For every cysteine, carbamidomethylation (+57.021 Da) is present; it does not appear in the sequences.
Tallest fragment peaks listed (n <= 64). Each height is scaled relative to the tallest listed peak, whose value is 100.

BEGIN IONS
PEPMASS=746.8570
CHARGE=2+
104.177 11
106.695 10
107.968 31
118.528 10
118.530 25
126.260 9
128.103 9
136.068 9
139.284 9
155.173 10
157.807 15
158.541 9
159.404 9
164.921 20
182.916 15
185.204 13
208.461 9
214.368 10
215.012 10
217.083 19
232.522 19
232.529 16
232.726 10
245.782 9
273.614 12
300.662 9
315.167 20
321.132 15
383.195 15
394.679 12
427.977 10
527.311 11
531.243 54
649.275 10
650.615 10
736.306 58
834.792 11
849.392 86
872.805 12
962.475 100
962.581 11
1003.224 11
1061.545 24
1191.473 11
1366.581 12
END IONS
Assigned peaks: 849.39 = y7, 962.48 = y8, 531.24 = b5, 315.17 = int(VNT)
Putative peptide: DVNTTICDKSPSR
ID confidence: toss-up
Precursor neutral mass: 1491.699 Da

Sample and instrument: organism=Mus musculus. Cleavage enzyme: trypsin. Measurements were performed with Q Exactive HF as the instrument. Peaks come from MaxQuant's processed lists, in which most multiply charged fragments are given as 1+.